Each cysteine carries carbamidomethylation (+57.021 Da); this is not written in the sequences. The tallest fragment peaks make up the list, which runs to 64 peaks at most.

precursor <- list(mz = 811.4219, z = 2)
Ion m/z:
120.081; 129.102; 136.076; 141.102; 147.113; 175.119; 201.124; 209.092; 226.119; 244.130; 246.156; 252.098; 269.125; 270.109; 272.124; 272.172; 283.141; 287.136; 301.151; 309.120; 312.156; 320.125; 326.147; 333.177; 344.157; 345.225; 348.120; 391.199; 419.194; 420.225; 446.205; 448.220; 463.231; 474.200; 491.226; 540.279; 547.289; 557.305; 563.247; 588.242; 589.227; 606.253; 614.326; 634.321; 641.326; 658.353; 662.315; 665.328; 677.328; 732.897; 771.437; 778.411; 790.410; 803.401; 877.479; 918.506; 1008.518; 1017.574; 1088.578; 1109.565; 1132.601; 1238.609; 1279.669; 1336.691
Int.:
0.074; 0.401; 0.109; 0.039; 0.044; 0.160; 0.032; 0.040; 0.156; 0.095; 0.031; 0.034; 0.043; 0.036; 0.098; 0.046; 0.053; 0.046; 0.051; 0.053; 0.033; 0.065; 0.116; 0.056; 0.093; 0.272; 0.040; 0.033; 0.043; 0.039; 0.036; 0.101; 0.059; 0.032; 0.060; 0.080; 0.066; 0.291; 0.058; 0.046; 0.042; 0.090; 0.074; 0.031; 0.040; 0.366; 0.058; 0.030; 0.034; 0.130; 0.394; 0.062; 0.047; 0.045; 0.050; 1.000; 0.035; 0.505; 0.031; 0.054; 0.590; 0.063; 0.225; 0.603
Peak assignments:
  175.119 y1 +R
  246.156 y2 +A
  345.225 y3 +V
  557.305 y5 +PD
  658.353 y6 +T
  771.437 y7 +I
  918.506 y8 +F
  1017.574 y9 +V
  1132.601 y10 +D
  1279.669 y11 +F
  1336.691 y12 +G
  732.897 y13 2+ +K
  540.279 y5-NH3
  641.326 y6-NH3
  312.156 internal-PDV
  320.125 internal-GFD
  419.194 internal-GFDV
  448.220 internal-KGFD
  120.081 immonium F
Sequence: [Acetyl]-DKGFDVFITPDVAR, probability 90%
Mods: acetylation on the N-terminus
Chemical formula: C74H112N18O23
Calculated monoisotopic mass: 1620.8148 Da
Share of listed intensity explained: 64%
Cleavages seen: 12 of 13
Order not fixed by the main ion series: P10-D11

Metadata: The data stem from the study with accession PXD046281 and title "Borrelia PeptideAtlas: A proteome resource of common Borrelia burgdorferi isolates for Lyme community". This sample is of Borreliella burgdorferi origin. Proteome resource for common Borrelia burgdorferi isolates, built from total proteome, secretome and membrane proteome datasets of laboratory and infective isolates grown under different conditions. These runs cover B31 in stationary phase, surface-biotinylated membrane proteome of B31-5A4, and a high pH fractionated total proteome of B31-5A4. Sample details: run type: fraction series; strain: B31-5A4; extract: total proteome, high pH reversed-phase fractionation; fraction: fraction 14.